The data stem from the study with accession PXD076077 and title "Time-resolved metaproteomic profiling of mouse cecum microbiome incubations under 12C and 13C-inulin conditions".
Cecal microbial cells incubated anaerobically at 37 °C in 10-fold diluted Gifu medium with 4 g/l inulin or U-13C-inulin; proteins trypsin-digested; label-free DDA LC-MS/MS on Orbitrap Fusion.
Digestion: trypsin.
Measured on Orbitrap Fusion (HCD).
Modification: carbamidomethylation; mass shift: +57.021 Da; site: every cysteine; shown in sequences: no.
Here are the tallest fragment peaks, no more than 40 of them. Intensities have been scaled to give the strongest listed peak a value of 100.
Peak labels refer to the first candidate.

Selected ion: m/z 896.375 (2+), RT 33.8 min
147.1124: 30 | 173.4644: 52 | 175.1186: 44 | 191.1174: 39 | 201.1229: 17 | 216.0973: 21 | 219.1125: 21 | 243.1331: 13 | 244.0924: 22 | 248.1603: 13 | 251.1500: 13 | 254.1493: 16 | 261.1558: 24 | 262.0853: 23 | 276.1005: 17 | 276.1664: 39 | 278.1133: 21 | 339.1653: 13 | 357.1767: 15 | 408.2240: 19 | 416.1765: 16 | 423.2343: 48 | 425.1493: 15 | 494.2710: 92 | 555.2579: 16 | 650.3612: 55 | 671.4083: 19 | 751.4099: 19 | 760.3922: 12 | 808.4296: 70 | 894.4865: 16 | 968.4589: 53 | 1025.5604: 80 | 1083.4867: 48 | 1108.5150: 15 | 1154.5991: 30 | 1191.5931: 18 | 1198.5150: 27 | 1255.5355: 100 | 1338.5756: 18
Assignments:
175.1186: y1 +R
276.1664: y2 +T
423.2343: y3 +F
494.2710: y4 +A
650.3612: y6 +GV
751.4099: y7 +T
808.4296: y8 +G
968.4589: y9 +C
1083.4867: y10 +D
1198.5150: y11 +D
1255.5355: y12 +G
219.1125: b2 +AF
1338.5756: y13-CH4SO
191.1174: a2
216.0973: GTG internal
262.0853: NM[+15.9949] internal
Possible identities:
#1 AFGNM[+15.9949]GDDCGTGVAFTR (0.99)
Chemical formula: C73H110N22O27S2; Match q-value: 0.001; Residues the ladder does not order: A1-F2, G3-M5, G12-V13